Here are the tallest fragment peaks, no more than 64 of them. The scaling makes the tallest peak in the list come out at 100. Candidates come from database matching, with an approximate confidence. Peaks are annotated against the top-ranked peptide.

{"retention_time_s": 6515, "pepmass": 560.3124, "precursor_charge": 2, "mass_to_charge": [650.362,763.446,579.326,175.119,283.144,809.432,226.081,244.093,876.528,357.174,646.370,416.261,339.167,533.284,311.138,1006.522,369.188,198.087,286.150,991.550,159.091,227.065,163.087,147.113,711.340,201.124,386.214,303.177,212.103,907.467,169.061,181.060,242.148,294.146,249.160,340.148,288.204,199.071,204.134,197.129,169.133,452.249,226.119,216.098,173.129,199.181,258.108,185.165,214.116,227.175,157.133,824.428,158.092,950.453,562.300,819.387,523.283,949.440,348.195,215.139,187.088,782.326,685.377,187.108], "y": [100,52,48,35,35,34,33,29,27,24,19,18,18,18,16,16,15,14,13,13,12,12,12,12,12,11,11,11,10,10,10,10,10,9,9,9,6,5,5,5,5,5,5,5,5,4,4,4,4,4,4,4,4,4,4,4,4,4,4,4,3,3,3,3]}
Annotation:
175.12,y(1)+ +R
303.18,y(2)+ +Q
416.26,y(3)+ +L
579.33,y(4)+ +Y
650.36,y(5)+ +A
763.45,y(6)+ +L
876.53,y(7)+ +L
991.55,y(8)+ +D
244.09,b(2)+ +QD
357.17,b(3)+ +L
158.09,y(1)-NH3+
286.15,y(2)-NH3+
562.30,y(4)-NH3+
226.08,b(2)-H2O+
227.07,b(2)-NH3+
339.17,b(3)-H2O+
340.15,b(3)-NH3+
452.25,b(4)-H2O+
523.28,b(5)-H2O+
216.10,a(2)+
199.18,LL-CO internal
227.18,LL internal
242.15,LQ internal
Likeliest peptide: QDLLAYLQR [confident]
Modifications: none
Theoretical neutral mass: 1118.6084 Da
Precursor error: +1.6 ppm
Measured neutral mass: 1118.610 Da
Stretches of unproven order: none

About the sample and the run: Taxonomy: Homo sapiens. The sample: material: primary meningeal cells; extract: tryptic digest, total proteome. Peptides were produced with trypsin as the protease. MS used: Q Exactive HF.